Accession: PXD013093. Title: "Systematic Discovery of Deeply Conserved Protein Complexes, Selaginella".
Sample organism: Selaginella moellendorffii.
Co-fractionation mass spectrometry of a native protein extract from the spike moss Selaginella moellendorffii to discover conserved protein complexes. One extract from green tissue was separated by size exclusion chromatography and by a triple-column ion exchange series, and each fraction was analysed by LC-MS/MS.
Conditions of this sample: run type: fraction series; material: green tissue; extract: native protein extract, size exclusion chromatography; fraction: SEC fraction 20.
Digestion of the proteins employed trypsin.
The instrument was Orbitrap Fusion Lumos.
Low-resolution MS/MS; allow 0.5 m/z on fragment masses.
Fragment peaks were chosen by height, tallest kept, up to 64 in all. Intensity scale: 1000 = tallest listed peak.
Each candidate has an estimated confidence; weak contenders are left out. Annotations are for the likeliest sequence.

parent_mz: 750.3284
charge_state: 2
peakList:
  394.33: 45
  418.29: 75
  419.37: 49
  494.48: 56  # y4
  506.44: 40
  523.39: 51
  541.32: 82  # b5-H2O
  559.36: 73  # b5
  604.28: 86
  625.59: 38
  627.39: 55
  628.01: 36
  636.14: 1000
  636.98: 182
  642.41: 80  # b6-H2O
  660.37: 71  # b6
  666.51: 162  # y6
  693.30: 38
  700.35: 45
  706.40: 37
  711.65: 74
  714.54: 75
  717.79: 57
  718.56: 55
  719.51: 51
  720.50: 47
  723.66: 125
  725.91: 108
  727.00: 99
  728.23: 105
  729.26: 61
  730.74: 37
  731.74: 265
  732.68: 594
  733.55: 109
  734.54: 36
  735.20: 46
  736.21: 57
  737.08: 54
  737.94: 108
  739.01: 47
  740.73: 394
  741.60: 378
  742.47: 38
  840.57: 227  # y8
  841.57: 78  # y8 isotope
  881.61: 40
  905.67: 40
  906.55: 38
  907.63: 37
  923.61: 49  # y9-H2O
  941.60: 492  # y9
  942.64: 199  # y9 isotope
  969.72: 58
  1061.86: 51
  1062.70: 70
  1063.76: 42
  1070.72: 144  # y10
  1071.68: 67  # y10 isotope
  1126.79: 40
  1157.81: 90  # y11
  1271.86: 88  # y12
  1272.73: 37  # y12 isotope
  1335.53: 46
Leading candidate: EVNSETSSGDEFAK
Confidence: very high
Modifications: none | Molecular formula: C61H94N16O28 | Calculated monoisotopic mass: 1498.6423 Da | Share of listed intensity explained: 28% | Source protein: Eukaryotic translation initiation factor 2A (SELMODRAFT_149237, D8RRL0) | Protein's organism: Selaginella moellendorffii | Measured neutral mass: 1498.642 Da